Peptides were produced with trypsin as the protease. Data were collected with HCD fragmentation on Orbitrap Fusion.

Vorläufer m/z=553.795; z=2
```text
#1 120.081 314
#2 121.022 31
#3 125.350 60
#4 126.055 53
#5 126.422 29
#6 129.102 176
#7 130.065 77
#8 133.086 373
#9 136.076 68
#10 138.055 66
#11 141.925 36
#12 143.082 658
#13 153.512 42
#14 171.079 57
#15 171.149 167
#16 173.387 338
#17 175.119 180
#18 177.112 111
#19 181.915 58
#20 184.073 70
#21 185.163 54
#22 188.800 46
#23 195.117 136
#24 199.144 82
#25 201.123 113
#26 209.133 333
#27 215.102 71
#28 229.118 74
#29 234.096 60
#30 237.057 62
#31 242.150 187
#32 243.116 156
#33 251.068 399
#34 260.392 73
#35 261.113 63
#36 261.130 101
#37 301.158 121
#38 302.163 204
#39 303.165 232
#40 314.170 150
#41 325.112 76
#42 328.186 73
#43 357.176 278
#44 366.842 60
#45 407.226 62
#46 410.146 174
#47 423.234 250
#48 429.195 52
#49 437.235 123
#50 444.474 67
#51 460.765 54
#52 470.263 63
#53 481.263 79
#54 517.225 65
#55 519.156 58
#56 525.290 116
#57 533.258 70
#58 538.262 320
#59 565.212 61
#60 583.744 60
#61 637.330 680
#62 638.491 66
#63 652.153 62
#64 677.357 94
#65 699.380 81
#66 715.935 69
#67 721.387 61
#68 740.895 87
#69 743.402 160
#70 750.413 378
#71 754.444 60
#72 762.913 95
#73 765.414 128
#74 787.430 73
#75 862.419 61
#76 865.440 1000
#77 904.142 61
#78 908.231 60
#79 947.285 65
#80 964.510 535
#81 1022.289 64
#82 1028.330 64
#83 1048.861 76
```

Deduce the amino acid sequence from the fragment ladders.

Neutral precursor mass: 1105.575 Da, from m/z 553.795 at charge 2+.

Start at 19.018 (water plus a proton) and follow the y series from the C-terminus:
y1 175.119: +156.101 = R
y3 423.234: +248.115 = a gap, perhaps F + T
y4 538.262: +115.028 = D
y5 637.330: +99.068 = V
y6 750.413: +113.083 = L/I
y7 865.440: +115.027 = D
y8 964.510: +99.070 = V
Going from the last y ion to the whole peptide (MH+): 142.07 = a gap consistent with A + A

With a proton (1.007) as the starting point, the b ladder from the N-terminus reads:
b ion 143.082: +142.075 = a gap consistent with A + A
b ion 242.150: +99.068 = V
b ion 357.176: +115.026 = D
b ion 470.263: +113.087 = L/I

Partial sequence: <gap 142.075>VDLVD<gap 248.115>R. Each L may be isoleucine.

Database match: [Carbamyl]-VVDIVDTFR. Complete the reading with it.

- [Carbamyl]-V: calculated 142.074, observed 142.075
- TF: calculated 248.116, observed 248.115
Peptide mass: 1105.577 Da (calculated).

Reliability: probable
Ions assigned: 175.119 = y1 | 423.234 = y3 | 538.262 = y4 | 637.330 = y5 | 750.413 = y6 | 865.440 = y7 | 964.510 = y8 | 143.082 = b1 | 242.150 = b2 | 357.176 = b3 | 470.263 = b4 | 201.123 = int DI-CO | 215.102 = int VD | 229.118 = int DI | 328.186 = int VDI | 120.081 = imm(F)